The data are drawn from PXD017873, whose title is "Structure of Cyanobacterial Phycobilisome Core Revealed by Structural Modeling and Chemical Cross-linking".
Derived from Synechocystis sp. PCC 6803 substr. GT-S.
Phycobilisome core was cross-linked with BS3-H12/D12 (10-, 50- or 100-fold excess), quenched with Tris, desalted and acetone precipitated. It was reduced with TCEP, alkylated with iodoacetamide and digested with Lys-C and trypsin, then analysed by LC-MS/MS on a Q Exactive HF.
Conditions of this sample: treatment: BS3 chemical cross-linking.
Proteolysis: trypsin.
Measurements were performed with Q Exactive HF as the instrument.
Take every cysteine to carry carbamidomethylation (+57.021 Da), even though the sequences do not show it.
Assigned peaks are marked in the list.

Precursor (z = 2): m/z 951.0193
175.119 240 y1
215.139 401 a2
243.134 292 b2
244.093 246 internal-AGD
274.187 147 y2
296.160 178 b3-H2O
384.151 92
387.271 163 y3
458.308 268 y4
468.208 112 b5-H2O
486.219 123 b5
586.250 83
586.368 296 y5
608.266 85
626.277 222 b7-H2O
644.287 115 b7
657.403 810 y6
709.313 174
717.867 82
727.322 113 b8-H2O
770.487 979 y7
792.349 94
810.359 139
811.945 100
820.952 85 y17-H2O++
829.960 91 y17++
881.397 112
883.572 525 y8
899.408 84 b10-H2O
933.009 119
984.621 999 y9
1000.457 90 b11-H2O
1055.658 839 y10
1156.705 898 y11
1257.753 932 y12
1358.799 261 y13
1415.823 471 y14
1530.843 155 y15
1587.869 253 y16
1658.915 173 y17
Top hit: EIAGDGTTTATIIAQALVR
Reliability: 0.99
Elemental formula: C81H141N23O29
Precursor mass error: -1.3 ppm
Explained intensity: 91%
Cleavages seen: 17 of 18
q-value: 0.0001
Protein match: Chaperonin GroEL 2 (groEL2, P22034)
Protein positions: 82-100
Organism: Synechocystis sp.
Order taken from the database: E1-I2